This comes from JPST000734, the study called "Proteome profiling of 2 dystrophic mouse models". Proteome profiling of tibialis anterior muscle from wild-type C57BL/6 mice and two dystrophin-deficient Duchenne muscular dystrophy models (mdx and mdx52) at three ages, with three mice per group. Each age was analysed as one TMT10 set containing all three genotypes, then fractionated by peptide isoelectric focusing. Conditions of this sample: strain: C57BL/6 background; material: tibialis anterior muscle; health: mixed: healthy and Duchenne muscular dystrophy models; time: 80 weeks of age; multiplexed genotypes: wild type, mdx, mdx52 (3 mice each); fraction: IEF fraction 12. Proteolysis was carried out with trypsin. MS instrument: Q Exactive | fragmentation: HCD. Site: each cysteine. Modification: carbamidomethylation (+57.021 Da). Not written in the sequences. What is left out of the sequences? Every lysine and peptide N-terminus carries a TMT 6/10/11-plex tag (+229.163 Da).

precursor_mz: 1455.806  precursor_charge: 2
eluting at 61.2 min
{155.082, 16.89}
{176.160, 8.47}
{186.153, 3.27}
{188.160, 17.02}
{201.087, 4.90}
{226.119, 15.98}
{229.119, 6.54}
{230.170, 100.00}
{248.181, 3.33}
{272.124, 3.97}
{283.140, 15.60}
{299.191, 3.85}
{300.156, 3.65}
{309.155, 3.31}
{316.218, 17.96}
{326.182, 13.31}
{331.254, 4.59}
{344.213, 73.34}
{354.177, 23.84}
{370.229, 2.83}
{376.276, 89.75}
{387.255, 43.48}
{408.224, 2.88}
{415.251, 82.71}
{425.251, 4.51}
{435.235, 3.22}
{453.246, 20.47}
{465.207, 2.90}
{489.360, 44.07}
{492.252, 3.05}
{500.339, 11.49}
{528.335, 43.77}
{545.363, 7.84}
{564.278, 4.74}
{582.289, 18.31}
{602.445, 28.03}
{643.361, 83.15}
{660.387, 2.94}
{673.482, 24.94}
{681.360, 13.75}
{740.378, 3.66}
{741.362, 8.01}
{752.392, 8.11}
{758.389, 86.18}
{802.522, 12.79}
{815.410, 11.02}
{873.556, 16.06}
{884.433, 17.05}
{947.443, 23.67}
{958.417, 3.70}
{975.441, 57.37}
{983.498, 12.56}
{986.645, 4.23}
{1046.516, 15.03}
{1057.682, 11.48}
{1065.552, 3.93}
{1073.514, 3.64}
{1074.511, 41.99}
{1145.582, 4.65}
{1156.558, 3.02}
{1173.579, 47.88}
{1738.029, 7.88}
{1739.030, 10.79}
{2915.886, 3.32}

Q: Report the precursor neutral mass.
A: 2909.597 Da = 2 × (m/z − 1.00728).

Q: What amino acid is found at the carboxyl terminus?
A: Lysine, i.e. K.

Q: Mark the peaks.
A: 376.28 (y1 +K), 489.36 (y2 +I), 602.45 (y3 +L), 673.48 (y4 +A), 802.52 (y5 +E), 873.56 (y6 +A), 986.65 (y7 +L), 1057.68 (y8 +A), 1738.03 (y16), 344.21 (b1 +N), 415.25 (b2 +A), 528.34 (b3 +I), 643.36 (b4 +D), 758.39 (b5 +D), 815.41 (b6 +G), 975.44 (b7 +C), 1074.51 (b8 +V), 1173.58 (b9 +V), 740.38 (b5-H2O), 741.36 (b5-NH3), 958.42 (b7-NH3), 1156.56 (b9-NH3), 316.22 (a1), 387.26 (a2), 500.34 (a3), 947.44 (a7), 1046.52 (a8), 1145.58 (a9), 155.08 (internal-PG), 201.09 (internal-AE), 226.12 (internal-PGA), 229.12 (internal-ID), 272.12 (internal-AEA), 283.14 (internal-PGAG), 300.16 (internal-AID), 354.18 (internal-PGAGA), 453.25 (internal-PGAGAV), 230.17 (tag ion), 1739.03 (y16 isotope)

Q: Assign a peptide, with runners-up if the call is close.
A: NAIDDGCVVPGAGAVEVALAEALIK, confident

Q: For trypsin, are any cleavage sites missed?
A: No missed cleavages.